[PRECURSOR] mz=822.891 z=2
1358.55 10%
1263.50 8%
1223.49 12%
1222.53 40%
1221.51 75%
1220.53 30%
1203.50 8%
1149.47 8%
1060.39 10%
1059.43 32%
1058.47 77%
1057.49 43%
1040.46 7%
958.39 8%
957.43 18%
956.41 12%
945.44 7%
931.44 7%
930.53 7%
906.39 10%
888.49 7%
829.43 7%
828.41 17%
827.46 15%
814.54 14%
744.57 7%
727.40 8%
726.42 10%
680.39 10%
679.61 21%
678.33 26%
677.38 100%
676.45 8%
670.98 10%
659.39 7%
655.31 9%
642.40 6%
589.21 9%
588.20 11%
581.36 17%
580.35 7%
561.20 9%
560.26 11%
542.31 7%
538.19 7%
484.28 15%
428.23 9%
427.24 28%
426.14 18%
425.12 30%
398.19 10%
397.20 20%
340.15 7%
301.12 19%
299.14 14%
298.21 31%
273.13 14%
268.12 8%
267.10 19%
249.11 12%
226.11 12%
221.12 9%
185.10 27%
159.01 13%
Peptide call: SAEHYTETALDEIR(+10.01)
Estimated confidence: 0.99
Runners-up: -
Mods: a heavy SILAC label on R14
Elemental formula: C63[13C]6H107N15[15N]4O27
Calculated mass: 1643.7666 Da
Share of listed intensity explained: 31%
Protein's organism: Homo sapiens
Observed mass: 1643.767 Da
Peaks accounted for: 1057.49 = y9, 298.21 = y2, 425.12 = b4, 1220.53 = y10, 427.24 = y3, 185.10 = y1, 679.61 = y11++, 397.20 = a4, 827.46 = y7, 159.01 = b2, 956.41 = y8, 560.26 = a5, 588.20 = b5, 726.42 = y6, 428.23 = y3 isotope, 655.31 = y5, 1203.50 = y10-NH3, 1040.46 = y9-NH3, 542.31 = y4

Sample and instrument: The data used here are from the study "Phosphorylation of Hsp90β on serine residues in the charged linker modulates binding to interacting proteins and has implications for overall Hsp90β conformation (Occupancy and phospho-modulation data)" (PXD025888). Organism of origin: Homo sapiens. Measurements were performed with Orbitrap Fusion as the instrument. Fragment masses are of low resolution, good to about 0.5 m/z.